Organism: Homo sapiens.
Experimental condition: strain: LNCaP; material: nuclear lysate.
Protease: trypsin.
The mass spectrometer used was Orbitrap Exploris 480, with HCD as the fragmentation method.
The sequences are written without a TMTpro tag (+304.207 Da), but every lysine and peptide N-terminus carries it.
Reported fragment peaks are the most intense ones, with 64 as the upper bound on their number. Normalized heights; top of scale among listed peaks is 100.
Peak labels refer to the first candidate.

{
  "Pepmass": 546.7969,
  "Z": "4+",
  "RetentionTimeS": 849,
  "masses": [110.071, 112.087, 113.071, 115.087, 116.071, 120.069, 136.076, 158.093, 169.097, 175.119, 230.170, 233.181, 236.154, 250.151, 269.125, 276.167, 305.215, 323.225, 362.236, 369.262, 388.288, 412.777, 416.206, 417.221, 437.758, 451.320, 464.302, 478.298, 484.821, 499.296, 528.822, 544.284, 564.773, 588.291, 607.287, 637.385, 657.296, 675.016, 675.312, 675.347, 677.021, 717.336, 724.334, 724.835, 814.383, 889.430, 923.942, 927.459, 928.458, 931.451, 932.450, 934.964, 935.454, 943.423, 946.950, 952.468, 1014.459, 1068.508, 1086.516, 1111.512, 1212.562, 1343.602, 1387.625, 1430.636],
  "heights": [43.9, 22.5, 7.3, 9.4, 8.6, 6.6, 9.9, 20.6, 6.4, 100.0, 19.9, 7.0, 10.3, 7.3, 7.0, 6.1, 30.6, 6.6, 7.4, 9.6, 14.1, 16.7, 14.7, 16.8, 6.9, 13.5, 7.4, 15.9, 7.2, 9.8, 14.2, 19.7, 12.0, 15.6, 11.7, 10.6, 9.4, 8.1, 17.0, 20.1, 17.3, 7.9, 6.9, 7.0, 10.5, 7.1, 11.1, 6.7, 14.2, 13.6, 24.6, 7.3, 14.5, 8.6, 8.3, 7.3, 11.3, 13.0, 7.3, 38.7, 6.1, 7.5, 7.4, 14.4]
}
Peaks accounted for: y1 +R (175.119); y3 +NQ (417.221); y5 +EE (675.312); y6^2 +R (416.206); y9^2 +PAE (564.773); y12^2 +SMT (724.334); b1^2 +K (369.262); b2^2 +S (412.777); b3^2 +M (478.298); b4^2 +T (528.822); y1-NH3 (158.093); y5-H2O (657.296); y6-NH3 (814.383); y7-NH3 (943.423); y8-NH3 (1014.459); y9-NH3 (1111.512); y10-NH3 (1212.562); y11-NH3 (1343.602); y12-NH3 (1430.636); imm R-NH3 (112.087); whole tag (305.215); y12^2 13C (724.835)
Proposed peptide: KSMTPAEREENQR
ID confidence: 0.99
Mods: only the fixed ones
Chemical formula: C78[13C]14H156N24[15N]4O30S
Theoretical neutral mass: 2183.1614 Da
Precursor mass error: -1.3 ppm
Matched intensity: 46%
Bond coverage: 8 of 12
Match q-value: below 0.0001
Source protein: Nucleosome-remodeling factor subunit BPTF (BPTF, Q12830)
Species: Homo sapiens
Order not fixed by the main ion series: P5-E7, N11-Q12